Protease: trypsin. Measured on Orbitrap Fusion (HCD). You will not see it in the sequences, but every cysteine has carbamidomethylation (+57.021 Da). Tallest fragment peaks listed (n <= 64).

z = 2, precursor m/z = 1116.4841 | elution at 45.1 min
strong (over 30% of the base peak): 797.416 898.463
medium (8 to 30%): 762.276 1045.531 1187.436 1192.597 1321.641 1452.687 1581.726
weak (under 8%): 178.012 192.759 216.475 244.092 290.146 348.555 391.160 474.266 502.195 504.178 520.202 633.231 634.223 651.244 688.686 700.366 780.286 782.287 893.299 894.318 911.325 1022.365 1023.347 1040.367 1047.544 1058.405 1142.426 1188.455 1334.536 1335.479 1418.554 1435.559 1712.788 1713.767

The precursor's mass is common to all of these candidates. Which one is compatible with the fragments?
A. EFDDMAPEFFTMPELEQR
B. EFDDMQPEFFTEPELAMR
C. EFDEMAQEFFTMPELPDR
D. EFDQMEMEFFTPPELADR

D, i.e. EFDQMEMEFFTPPELADR.

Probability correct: 99%
Explained peaks:
* 797.42 = y_7
* 898.46 = y_8
* 1192.60 = y_10
* 1045.53 = y_9
* 1321.64 = y_11
* 1452.69 = y_12
* 1581.73 = y_13
* 762.28 = b_6-H2O
* 1187.44 = b_9
* 780.29 = b_6
* 911.33 = b_7
* 1040.37 = b_8
* 1435.56 = b_11
* 651.24 = b_5
* 633.23 = b_5-H2O
* 700.37 = y_6
* 502.20 = b_4-H2O
* 520.20 = b_4
* 634.22 = b_5-NH3
* 391.16 = internal-FDQ
* 504.18 = internal-DQME
* 474.27 = y_4
* 1023.35 = b_8-NH3
* 1022.37 = b_8-H2O
* 244.09 = internal-DQ
* 290.15 = y_2